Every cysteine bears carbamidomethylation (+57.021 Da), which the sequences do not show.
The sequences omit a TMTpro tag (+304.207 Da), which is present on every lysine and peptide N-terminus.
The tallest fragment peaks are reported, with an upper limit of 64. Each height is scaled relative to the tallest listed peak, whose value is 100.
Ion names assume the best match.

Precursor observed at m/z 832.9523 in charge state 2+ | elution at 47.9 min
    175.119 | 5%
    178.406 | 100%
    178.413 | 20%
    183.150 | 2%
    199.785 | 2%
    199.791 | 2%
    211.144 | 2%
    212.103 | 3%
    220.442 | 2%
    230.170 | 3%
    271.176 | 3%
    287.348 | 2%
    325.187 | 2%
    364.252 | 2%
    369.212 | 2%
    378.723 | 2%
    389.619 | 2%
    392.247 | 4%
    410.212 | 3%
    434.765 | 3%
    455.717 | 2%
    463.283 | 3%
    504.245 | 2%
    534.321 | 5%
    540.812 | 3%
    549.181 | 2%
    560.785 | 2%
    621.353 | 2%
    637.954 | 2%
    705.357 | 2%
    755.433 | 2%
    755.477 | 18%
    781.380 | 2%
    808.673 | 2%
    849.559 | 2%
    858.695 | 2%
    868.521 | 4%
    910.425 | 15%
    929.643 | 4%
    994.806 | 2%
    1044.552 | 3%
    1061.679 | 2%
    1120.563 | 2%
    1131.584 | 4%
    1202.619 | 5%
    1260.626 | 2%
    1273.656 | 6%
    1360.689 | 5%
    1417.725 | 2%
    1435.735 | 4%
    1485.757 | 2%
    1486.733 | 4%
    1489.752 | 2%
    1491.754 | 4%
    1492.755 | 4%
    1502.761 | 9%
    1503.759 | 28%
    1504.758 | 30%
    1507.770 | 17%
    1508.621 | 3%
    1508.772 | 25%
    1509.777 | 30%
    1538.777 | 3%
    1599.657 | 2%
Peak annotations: 175.119 [y1], 271.176 [y2-NH3], 364.252 [a1], 392.247 [b1], 463.283 [b2], 534.321 [b3], 621.353 [b4], 755.477 [y7], 781.380 [b5], 910.425 [b6], 1044.552 [y9], 1120.563 [b8], 1131.584 [y10], 1202.619 [y11], 1260.626 [b10-H2O], 1273.656 [y12]
Matches:
#1 SAASCEPLASVLR: firm
Mods: only the fixed ones
Calculated monoisotopic mass: 1663.8888 Da
Precursor error: +0.8 ppm
Neutral mass: 1663.890 Da
Order taken from the database: P7-L8, A9-L12

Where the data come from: Organism: Homo sapiens. The sample: strain: HCT116; material: cell lysate; extract: soluble fraction after 48-58 °C heat gradient; multiplexed treatments: water control, O-acetyl-ADP-ribose, ADP-ribose, nicotinamide, NAD, AMP (1 mM each). Digest: trypsin. Precursors were fragmented using HCD; instrument: Orbitrap Fusion Lumos.